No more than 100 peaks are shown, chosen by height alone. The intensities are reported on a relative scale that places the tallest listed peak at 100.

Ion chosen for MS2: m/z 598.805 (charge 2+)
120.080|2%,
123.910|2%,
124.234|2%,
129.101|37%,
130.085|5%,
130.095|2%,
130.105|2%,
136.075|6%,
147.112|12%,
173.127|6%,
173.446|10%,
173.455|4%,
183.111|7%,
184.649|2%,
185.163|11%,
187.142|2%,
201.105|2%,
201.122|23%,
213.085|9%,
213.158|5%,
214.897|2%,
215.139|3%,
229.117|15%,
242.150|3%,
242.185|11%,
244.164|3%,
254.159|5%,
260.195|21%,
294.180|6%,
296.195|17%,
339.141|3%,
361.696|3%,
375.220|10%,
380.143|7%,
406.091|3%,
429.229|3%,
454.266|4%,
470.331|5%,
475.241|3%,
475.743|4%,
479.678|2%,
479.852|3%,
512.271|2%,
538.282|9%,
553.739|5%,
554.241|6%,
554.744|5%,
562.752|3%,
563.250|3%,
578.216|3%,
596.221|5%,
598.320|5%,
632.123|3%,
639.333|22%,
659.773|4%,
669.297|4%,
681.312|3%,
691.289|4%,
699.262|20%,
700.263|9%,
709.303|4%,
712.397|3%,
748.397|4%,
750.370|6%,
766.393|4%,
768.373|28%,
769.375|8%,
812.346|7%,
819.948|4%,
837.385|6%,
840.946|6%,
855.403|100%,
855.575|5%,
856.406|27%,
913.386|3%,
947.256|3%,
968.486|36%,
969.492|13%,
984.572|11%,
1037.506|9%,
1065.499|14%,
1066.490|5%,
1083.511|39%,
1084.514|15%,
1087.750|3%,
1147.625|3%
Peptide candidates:
1) LS(+27.99)ISETYDLK, highly likely
Modified residues: formylation on S2; Molecular formula: C53H85N11O20; Intensity explained: 62%; Taxon: Bos taurus; Precursor neutral mass: 1195.595 Da; Residues whose order the peaks leave open: none
Ions assigned:
855.403	y7
1083.511	y9
129.101	y1-H2O
968.486	y8
768.373	y6
856.406	y7 isotope
201.122	a2
639.333	y5
260.195	y2
1084.514	y9 isotope
229.117	b2
1065.499	y9-H2O
969.492	y8 isotope
147.112	y1
242.185	y2-H2O
375.220	y3
538.282	y4
769.375	y6 isotope
380.143	internal TYD
837.385	y7-H2O
136.075	immonium Y
130.085	y1-NH3
475.743	y8-H2O 2+
429.229	b4
130.105	y1-H2O isotope

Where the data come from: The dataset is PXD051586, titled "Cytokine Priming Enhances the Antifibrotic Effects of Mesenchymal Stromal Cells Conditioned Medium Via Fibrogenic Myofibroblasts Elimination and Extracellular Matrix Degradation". Organism: Homo sapiens. The sample: strain: adipose-derived mesenchymal stromal cells; material: conditioned medium; treatment: none (resting); extract: proteins retained on 3 kDa filter. enzyme=trypsin. Acquisition was done on Orbitrap Fusion.